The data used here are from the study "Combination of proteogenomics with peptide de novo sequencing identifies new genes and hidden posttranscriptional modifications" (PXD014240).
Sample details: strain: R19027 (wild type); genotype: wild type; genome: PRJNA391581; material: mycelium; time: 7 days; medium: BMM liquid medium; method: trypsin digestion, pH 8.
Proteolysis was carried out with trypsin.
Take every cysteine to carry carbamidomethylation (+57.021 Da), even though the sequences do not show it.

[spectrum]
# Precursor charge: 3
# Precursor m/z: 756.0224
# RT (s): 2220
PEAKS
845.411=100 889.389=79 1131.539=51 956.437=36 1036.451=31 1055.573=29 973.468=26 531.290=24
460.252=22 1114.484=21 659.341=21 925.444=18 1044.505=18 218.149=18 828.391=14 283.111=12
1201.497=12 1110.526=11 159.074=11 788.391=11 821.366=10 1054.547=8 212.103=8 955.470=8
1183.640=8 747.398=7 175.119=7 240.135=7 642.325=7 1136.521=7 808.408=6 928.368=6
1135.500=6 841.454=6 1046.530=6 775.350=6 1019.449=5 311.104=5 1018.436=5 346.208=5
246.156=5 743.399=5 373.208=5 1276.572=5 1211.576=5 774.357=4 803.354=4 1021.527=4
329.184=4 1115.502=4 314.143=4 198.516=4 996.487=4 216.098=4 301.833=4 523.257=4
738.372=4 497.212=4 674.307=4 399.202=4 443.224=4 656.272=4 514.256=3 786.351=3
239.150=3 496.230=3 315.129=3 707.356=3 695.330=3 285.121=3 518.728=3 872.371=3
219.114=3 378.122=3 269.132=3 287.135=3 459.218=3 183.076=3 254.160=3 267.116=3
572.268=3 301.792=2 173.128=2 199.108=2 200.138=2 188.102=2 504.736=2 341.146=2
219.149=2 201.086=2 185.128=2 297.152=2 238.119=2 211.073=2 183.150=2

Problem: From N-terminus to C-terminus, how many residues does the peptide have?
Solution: 21 residues long.

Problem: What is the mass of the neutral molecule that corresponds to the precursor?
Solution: 2265.045 Da, calculated as (m/z − 1.00728) × 3.

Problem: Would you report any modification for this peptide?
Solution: No, none to report.

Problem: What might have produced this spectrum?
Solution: NTKDSLDDFVSAQGEQANQAK
Assignment confidence: 0.99
Lower-ranked matches: n/a

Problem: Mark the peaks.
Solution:
mz,ion
188.102,a2
200.138,y2-H2O
216.098,b2
218.149,y2
287.135,internal-SAQ
314.143,internal-QAN
315.129,internal-QGE
329.184,y3-NH3
346.208,y3
443.224,y4-NH3
459.218,b4
460.252,y4
514.256,y5-NH3
518.728,b9^2
531.290,y5
642.325,y6-NH3
659.341,b6
774.357,b7
788.391,y7
828.391,y8-NH3
845.411,y8
872.371,b8-NH3
889.389,b8
956.437,y9-NH3
973.468,y9
1018.436,b9-H2O
1036.451,b9
1044.505,y10
1131.539,y11
1276.572,b12-NH3

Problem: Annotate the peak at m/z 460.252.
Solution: Peak m/z 460.252 -> y4: the last 4 residues (NQAK), charge 1+.

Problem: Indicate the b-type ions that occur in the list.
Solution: b2, b4, b6, b7, b8 and b9.

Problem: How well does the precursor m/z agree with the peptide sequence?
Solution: Referenced to the computed m/z of 756.0243, the error is -2.5 ppm.